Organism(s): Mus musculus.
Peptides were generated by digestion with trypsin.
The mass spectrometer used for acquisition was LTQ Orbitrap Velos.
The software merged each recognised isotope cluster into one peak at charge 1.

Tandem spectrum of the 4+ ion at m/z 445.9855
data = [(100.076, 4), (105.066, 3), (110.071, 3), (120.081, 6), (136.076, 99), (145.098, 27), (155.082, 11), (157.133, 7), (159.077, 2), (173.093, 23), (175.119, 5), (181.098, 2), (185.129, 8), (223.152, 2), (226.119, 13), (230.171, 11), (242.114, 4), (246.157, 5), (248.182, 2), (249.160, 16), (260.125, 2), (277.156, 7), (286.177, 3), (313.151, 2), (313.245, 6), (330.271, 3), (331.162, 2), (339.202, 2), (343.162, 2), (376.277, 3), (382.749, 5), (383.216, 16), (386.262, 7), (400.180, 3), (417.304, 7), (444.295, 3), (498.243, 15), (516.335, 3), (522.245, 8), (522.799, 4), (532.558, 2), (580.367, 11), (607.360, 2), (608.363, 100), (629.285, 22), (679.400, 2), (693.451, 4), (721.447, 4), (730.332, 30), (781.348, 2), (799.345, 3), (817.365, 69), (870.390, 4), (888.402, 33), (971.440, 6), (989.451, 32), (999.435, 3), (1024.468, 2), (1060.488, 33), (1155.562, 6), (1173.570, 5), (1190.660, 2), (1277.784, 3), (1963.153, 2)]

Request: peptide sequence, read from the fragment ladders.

The precursor has m/z 445.9855 and charge 4+, which gives a neutral mass of 1779.913 Da.

The y ladder begins at 19.018 (water plus a proton) and is read from the C-terminus:
y1 175.119: +156.101 = R
y2 246.157: +71.038 = A
y3 383.216: +137.059 = H
y4 498.243: +115.027 = D
y5 629.285: +131.042 = M
y6 730.332: +101.047 = T
y7 817.365: +87.033 = S
y8 888.402: +71.037 = A
y9 989.451: +101.049 = T
y10 1060.488: +71.037 = A
y11 1173.570: +113.082 = L/I
MH+ - last y ion: 607.35 = unidentified residues

Start at 1.007 (a proton) and follow the b series from the N-terminus:
b? 608.363: +607.356 = unidentified residues
b? 721.447: +113.084 = L/I

Combined: (607.356 Da)LATASTMDHAR. These steps give only the mass of each gap. L is written for L/I.

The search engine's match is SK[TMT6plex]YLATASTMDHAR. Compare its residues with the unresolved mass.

607.356 Da is SK[TMT6plex]Y, whose residues add up to 607.353.
Calculated mass 1779.914 Da; observed 1779.913 Da.

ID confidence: almost certain
Peak assignments: 608.363 b3 | 136.076 imm(Y) | 817.365 y7 | 888.402 y8 | 1060.488 y10 | 989.451 y9 | 730.332 y6 | 145.098 internal AT-CO | 173.093 internal AT | 629.285 y5 | 383.216 y3 | 249.160 internal YL-CO | 498.243 y4 | 230.171 whole tag | 155.082 internal AT-H2O | 580.367 a3 | 185.129 internal LA | 417.304 a2 | 277.156 internal YL | 157.133 internal LA-CO | 971.440 y9-H2O | 1155.562 y11-H2O | 1173.570 y11 | 175.119 y1 | 246.157 y2 | 693.451 a4 | 870.390 y8-H2O | 721.447 b4 | 242.114 internal TAS-H2O | 400.180 y7-H2O^2 | 110.071 imm(H) | 286.177 internal LAT | 260.125 internal TAS | 159.077 internal AS | 223.152 b2^2 | 331.162 internal ATAS